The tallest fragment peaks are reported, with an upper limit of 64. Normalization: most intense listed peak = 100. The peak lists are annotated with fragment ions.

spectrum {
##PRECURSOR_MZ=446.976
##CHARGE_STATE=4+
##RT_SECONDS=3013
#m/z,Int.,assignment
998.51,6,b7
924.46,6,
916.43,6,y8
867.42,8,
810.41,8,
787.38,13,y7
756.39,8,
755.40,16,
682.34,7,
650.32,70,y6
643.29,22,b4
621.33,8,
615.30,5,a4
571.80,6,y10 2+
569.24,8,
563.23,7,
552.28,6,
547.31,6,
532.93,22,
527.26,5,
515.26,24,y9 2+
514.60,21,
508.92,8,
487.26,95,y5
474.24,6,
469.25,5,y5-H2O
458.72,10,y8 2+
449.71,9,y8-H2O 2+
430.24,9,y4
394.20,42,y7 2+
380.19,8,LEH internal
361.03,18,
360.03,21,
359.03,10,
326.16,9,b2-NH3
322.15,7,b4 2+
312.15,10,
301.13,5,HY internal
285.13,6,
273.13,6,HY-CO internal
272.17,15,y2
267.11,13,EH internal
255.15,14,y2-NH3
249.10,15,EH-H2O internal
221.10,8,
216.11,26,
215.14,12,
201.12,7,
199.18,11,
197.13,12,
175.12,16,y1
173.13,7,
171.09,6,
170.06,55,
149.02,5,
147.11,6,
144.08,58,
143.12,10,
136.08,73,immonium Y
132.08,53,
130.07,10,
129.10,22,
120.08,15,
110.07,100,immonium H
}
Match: WRE[Carbamidomethyl]NLLEHYGGTPR (very weak); or [Carbamidomethyl]-WRENLLEHYGGTPR (very weak)
Localization is not certain.

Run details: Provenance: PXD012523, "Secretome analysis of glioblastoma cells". Species of origin: Homo sapiens. Recorded for this sample: strain: LN308 glioblastoma cell line; material: conditioned medium (secretome); medium: serum-free DMEM; extract: ethanol-precipitated proteins, tryptic digest. Proteins were subjected to digestion with trypsin. MS/MS on Q Exactive, fragmentation by HCD.